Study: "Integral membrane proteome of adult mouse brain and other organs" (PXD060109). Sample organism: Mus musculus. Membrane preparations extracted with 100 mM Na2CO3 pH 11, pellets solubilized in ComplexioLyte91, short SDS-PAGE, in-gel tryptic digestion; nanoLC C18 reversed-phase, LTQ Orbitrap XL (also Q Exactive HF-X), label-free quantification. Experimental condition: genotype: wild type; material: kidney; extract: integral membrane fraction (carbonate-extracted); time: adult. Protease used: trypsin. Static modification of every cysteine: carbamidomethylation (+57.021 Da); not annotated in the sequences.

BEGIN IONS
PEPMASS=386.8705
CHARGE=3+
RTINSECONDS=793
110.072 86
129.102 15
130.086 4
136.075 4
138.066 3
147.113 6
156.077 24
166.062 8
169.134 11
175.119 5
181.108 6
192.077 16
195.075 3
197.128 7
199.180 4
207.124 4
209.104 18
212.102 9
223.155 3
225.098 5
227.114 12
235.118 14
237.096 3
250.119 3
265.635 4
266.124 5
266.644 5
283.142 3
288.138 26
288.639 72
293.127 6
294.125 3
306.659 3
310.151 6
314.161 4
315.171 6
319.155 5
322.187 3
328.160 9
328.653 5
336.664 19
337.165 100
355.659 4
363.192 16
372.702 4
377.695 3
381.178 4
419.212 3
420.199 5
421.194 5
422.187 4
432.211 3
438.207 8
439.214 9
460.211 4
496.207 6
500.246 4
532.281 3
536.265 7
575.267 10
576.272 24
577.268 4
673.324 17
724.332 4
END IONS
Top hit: AHILSHKESH (prob. 0.75)
Observed mass: 1157.590 Da
Fragment ions:
156.077 → y1 +H
500.246 → y4 +KES
319.155 → y5^2+ +H
724.332 → y6 +S
419.212 → y7^2+ +L
363.192 → y9^3+ +HI
209.104 → b2 +AH
322.187 → b3 +I
138.066 → y1-H2O
225.098 → y2-H2O
310.151 → y5-H2O^2+
181.108 → a2
110.072 → imm(H)